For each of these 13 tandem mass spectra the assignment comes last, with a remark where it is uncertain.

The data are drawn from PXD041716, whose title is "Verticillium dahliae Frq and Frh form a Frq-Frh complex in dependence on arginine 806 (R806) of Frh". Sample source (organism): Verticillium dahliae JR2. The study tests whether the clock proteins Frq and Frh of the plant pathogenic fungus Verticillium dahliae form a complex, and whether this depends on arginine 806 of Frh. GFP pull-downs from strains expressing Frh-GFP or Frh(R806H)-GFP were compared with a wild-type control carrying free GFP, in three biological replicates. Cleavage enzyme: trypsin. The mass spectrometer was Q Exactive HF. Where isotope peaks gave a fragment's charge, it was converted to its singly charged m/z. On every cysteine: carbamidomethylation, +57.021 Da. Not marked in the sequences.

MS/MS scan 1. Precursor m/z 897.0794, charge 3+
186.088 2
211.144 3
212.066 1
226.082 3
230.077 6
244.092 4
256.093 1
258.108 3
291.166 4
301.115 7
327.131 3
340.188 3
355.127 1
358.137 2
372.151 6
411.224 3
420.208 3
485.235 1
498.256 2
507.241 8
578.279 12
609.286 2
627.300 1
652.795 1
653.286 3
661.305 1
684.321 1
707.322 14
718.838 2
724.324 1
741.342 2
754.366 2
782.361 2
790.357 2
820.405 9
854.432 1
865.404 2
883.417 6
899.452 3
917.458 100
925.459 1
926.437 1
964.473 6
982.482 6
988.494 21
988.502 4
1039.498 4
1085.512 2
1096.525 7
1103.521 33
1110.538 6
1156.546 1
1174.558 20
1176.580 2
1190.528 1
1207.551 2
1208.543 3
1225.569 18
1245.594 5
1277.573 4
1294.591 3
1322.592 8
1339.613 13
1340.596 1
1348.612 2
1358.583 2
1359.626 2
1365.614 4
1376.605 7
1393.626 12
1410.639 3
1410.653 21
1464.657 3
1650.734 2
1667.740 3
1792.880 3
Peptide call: no reliable match

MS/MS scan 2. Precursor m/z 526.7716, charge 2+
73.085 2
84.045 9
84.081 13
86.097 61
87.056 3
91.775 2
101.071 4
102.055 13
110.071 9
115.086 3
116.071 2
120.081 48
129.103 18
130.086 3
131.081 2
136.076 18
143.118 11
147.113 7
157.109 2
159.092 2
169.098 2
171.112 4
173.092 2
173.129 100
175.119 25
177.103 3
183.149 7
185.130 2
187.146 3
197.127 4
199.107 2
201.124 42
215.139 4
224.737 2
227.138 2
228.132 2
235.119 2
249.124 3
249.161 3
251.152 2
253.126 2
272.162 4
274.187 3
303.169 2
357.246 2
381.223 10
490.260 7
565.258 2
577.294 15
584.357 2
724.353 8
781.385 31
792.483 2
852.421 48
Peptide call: SLAGFSSLDR, probability 0.85
Peak labels:
175.119  y1+
490.260  y4+
577.294  y5+
781.385  y7+
852.421  y8+
201.124  b2+
272.162  b3+
157.109  y1-H2O+
173.129  a2+
185.130  internal LA
86.097  imm L/I
120.081  imm F

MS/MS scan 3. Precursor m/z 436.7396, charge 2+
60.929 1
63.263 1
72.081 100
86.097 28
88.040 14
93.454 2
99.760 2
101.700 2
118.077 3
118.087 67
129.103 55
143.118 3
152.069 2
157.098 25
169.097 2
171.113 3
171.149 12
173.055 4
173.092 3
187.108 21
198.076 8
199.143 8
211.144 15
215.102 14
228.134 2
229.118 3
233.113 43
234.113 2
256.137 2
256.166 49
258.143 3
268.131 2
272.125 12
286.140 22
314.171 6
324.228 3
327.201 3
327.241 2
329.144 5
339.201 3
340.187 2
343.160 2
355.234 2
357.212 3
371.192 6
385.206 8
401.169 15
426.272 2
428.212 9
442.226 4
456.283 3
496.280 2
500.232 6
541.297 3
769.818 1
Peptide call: unknown

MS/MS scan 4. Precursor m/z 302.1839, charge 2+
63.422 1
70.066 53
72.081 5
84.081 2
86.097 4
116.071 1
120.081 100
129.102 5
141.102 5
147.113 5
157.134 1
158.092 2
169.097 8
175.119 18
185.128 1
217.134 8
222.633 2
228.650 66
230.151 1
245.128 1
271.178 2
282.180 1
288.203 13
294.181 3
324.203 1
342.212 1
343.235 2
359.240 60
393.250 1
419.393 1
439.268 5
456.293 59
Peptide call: unidentified

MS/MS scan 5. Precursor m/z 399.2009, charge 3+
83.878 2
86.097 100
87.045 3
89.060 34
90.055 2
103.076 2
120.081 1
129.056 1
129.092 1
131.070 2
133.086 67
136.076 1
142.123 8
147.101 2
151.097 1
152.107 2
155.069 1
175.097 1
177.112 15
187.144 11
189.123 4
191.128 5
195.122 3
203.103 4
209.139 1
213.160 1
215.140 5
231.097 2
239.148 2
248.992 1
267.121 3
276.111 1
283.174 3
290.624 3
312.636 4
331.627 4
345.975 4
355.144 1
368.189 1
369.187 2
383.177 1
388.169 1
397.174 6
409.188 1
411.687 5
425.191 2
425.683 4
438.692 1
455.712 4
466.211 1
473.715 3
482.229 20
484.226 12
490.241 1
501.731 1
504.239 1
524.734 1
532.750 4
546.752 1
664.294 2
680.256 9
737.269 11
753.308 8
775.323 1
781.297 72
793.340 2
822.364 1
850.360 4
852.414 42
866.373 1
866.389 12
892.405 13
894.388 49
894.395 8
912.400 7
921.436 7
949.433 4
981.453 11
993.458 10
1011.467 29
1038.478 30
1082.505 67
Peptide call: unassigned

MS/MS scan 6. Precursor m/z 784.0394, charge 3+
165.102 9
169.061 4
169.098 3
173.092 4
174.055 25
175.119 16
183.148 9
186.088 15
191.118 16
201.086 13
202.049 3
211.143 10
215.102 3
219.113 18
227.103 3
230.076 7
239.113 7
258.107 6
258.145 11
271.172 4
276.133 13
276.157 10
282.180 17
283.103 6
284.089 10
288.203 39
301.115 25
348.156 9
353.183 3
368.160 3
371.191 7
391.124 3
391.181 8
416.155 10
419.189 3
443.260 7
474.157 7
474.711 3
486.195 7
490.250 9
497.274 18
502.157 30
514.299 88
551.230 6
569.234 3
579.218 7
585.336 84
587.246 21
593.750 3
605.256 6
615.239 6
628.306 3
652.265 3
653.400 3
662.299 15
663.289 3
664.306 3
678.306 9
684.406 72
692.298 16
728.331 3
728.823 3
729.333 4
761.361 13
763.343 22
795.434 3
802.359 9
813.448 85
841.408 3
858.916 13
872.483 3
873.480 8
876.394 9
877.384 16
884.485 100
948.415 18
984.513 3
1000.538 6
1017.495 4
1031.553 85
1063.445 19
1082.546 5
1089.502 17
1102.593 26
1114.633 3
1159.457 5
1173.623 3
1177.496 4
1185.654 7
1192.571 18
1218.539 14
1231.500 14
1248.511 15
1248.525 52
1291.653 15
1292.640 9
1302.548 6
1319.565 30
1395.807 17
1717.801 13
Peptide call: unidentified

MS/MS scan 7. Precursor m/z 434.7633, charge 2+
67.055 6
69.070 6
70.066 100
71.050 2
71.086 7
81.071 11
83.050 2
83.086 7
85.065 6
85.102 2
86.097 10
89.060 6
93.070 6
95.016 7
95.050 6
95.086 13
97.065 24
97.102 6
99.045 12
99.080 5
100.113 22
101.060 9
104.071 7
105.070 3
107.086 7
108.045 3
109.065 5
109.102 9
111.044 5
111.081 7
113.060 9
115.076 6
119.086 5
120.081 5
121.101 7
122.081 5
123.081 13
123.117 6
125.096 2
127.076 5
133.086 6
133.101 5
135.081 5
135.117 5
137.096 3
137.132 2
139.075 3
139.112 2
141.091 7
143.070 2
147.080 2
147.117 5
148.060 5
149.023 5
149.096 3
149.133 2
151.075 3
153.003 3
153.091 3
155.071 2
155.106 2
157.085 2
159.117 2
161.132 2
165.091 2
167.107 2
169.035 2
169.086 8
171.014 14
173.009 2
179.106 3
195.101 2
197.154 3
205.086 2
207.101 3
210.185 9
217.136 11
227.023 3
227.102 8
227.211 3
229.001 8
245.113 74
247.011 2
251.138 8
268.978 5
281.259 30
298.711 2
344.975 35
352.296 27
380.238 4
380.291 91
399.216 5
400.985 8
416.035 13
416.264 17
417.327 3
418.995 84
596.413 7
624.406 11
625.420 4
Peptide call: no peptide assigned

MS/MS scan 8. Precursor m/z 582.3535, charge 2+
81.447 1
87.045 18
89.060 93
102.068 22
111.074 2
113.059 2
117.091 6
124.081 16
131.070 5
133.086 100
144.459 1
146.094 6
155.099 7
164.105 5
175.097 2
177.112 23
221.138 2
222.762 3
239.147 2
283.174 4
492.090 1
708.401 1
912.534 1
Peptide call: no peptide assigned

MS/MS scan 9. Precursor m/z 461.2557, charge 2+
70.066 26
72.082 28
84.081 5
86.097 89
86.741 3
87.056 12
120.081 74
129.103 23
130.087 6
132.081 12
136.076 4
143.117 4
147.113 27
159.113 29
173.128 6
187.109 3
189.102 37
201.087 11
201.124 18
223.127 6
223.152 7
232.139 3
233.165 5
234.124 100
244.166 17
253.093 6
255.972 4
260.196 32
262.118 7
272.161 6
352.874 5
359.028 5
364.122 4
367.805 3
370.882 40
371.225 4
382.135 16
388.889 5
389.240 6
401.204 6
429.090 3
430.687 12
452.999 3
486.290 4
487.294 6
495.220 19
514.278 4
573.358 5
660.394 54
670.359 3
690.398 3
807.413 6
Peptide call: unassigned

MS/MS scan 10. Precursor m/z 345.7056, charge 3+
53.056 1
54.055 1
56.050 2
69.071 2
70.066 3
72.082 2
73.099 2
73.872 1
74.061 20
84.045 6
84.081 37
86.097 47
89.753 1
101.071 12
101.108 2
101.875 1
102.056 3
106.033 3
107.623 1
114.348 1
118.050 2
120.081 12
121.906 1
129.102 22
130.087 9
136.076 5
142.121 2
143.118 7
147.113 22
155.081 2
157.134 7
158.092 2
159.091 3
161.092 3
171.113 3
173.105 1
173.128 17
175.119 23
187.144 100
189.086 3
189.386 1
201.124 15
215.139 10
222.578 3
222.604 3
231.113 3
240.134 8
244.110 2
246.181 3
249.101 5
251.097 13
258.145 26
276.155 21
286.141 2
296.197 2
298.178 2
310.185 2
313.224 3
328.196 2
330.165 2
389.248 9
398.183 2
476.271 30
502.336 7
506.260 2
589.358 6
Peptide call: no peptide assigned

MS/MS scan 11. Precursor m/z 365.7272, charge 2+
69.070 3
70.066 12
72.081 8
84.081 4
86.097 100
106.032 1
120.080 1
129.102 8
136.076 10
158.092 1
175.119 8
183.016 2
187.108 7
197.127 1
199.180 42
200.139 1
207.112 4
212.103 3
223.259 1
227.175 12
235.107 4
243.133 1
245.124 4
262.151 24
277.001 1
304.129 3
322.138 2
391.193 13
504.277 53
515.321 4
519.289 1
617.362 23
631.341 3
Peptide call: no confident match

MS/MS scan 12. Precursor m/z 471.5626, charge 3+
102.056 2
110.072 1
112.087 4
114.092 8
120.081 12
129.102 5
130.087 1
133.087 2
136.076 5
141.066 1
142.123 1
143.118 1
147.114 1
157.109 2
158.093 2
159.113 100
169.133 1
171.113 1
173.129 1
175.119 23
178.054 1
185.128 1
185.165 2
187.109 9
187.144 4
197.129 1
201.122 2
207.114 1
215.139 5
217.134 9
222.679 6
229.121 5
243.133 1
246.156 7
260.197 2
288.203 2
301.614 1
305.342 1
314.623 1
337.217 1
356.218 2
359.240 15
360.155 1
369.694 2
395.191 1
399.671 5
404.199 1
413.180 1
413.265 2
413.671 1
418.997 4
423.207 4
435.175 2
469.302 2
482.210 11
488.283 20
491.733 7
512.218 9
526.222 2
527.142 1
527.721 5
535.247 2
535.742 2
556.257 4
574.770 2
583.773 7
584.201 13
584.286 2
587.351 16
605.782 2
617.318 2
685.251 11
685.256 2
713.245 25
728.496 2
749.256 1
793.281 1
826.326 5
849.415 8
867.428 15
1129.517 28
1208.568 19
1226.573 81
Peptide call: not identified

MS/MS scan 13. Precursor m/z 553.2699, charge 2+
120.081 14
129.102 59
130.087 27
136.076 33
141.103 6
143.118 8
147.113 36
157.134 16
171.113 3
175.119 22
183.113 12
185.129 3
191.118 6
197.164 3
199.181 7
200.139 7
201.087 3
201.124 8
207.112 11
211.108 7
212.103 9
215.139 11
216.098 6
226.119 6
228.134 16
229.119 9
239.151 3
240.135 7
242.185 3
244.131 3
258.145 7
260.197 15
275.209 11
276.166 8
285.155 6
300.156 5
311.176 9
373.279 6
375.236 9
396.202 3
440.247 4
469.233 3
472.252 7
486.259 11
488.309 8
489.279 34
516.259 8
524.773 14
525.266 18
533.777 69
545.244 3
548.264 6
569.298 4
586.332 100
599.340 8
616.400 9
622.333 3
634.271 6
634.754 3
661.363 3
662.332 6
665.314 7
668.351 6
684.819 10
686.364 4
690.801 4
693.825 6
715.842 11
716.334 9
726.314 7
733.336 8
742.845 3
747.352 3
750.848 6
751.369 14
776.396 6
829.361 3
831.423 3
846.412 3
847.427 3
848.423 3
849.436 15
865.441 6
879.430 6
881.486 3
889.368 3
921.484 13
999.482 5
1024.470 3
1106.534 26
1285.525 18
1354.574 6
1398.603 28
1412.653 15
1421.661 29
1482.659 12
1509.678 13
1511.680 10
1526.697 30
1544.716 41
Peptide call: none found